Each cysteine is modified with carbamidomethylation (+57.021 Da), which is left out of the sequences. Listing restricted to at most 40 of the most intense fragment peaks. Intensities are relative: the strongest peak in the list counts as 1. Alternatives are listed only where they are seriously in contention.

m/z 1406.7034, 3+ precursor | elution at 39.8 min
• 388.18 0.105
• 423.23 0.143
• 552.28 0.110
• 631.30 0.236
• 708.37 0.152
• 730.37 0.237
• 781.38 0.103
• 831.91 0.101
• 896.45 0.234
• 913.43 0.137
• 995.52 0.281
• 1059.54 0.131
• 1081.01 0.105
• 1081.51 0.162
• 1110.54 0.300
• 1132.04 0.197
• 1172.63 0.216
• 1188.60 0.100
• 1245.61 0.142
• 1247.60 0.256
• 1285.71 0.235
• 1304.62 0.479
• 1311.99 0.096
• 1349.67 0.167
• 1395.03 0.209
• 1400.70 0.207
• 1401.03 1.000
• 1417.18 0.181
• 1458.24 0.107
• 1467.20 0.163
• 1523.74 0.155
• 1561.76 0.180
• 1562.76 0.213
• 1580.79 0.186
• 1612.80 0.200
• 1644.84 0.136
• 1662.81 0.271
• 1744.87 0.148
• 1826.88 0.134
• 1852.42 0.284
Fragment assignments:
423.23: y3 +FTR
552.28: y4 +E
708.37: y6 +GV
896.45: y8 +ST
995.52: y9 +V
1110.54: y10 +D
1247.60: y11 +H
1304.62: y12 +G
1561.76: y15 +GSI
781.38: y15(2+)
1662.81: y16 +T
831.91: y16(2+)
913.43: y17(2+) +Y
1081.01: y20(2+) +STF
1467.20: y27(2+)
1523.74: y28(2+) +L
1744.87: y32(2+)
388.18: b4
631.30: b6 +KD
730.37: b7 +V
1059.54: b10 +SNK
1172.63: b11 +I
1285.71: b12 +L
1188.60: b22-NH3(2+)
1400.70: prec-H2O(3+)
1401.03: prec-NH3(3+)
1081.51: y20(2+)+i
1562.76: y15+i
Ranking:
1. TANTKDVSNKILTNQTNLTSTFYTGSIGHDVSTGVEFTR (prob. 0.90)
Modifications: none | Molecular formula: C181H289N51O65 | Calculated mass: 4217.0877 Da | Precursor mass error: +0.2 ppm | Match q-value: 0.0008 | Neutral mass: 4217.088 Da | Order not fixed by the main ion series: T1-T4, K5-D6, S8-K10, T13-T19, S20-F22, G25-I27, S32-T33, G34-V35, F37-R39

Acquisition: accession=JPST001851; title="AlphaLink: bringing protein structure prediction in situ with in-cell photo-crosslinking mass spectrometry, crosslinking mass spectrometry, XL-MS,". Organism of origin: Escherichia coli. Sample conditions: run type: fraction series; strain: K12; material: cells; treatment: photo-leucine labelling and in-cell UV crosslinking; dose: 0.75 mM photo-leucine; time: 22 h growth; medium: M9 minimal medium with 0.2% glucose; extract: membrane fraction, crosslinked peptides enriched by SCX and SEC; fraction: SCX20_SEC6. Digestion protease: trypsin. The experiment used Orbitrap Fusion Lumos as its mass spectrometer.